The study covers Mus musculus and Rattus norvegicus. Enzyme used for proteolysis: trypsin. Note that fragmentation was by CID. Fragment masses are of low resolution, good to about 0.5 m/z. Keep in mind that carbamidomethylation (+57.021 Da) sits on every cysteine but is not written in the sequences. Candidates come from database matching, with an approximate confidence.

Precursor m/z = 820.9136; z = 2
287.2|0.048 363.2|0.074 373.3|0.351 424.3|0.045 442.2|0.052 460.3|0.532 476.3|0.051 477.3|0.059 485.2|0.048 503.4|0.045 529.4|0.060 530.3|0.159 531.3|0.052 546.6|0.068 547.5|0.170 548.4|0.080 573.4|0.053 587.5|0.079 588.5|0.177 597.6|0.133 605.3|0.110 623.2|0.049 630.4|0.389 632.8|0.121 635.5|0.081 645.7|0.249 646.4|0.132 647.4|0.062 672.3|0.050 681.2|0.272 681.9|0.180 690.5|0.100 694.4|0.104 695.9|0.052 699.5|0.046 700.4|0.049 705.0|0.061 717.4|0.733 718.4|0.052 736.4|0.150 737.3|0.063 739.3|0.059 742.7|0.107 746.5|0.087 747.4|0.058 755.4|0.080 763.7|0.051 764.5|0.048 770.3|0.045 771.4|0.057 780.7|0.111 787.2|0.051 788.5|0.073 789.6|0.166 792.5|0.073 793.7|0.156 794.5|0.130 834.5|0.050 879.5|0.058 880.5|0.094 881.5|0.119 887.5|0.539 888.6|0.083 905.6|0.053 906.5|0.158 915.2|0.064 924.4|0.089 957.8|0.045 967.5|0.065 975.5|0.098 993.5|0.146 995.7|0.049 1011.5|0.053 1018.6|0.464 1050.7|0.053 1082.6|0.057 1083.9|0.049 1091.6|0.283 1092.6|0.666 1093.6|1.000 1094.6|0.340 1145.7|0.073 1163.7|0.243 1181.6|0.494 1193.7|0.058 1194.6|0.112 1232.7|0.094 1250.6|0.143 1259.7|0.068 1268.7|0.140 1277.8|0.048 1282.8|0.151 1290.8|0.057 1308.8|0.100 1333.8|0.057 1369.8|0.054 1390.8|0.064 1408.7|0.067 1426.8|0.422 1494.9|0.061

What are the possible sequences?
#1 TIGSTYMAVSGLSPEK | very high

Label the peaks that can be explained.
y3: 373.3
y4 or b5: 460.3
y5: 573.4
b6-H2O: 605.3
b6: 623.2
y6: 630.4
y12-H2O²⁺: 632.8
y7-NH3: 700.4
y7: 717.4
y7 M+1: 718.4
b7-H2O: 736.4
b7-H2O M+1: 737.3
y9: 887.5
y9 M+1: 888.6
b9-H2O: 906.5
b9: 924.4
b10-H2O: 993.5
b10: 1011.5
y10: 1018.6
b12-H2O or y11-H2O: 1163.7
y11: 1181.6
b13-H2O: 1250.6
b13: 1268.7
y12: 1282.8
y13: 1369.8
y14-H2O: 1408.7
y14: 1426.8
b15: 1494.9

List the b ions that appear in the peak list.
b6, b9, b10, b13 and b15.